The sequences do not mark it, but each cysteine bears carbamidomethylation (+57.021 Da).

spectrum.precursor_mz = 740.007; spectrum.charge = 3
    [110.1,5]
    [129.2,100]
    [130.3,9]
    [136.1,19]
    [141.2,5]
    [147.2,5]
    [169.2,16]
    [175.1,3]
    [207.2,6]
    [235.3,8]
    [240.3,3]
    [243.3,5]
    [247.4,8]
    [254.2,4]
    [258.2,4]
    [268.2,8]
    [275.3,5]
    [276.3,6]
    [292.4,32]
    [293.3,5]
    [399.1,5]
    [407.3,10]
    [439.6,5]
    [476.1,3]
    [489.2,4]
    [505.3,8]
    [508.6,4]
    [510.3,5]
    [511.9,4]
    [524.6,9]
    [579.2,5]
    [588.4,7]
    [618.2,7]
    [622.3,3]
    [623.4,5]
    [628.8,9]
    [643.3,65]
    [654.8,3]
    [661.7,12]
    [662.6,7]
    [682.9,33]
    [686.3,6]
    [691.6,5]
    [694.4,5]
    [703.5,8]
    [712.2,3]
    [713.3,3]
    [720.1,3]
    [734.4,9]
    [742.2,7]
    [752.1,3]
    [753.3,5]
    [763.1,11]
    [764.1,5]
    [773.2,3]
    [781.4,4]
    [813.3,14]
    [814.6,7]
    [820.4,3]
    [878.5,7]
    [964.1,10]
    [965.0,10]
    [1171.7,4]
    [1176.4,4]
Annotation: 175.1 [y1]; 489.2 [y4]; 813.3 [y7]; 407.3 [y7^2+]; 524.6 [y9^2+]; 661.7 [y12^2+]; 763.1 [y14^2+]; 820.4 [y15^2+]; 682.9 [y18^3+]; 579.2 [b5]; 781.4 [b7]; 703.5 [b13^2+]; 964.1 [b18-H2O^2+]; 643.3 [b18-H2O^3+ or b18-NH3^3+]; 734.4 [precursor-H2O^3+]; 110.1 [H immonium]; 136.1 [Y immonium]
Call: GDYKDN(deam)SDFGAPHPQVQSVR
Match confidence: 98%
Modified residues: deamidation on N6; Bond coverage: 9 of 19; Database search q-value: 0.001; From protein: Beta-crystallin B2 (Crybb2, P62696); Residues: 169-188; Observed mass: 2216.999 Da

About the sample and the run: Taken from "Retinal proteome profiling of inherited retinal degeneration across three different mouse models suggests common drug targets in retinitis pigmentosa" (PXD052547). The sample material stems from Mus musculus. The study profiles the retinal proteome of three inherited retinal degeneration mouse models (rd10, RhoP23H/WT and Rpe65 knockout) against age- and sex-matched wild-type mice to find shared disease pathways and drug targets in retinitis pigmentosa. Cohorts were raised at two institutions and measured in three facilities with data-dependent or data-independent acquisition. The runs here are P23H heterozygous retinas from one data-dependent acquisition cohort. Proteins were cut into peptides with trypsin. Note that the data were acquired on Orbitrap Fusion Lumos with HCD fragmentation. The fragment scans are low resolution (about ±0.5 m/z).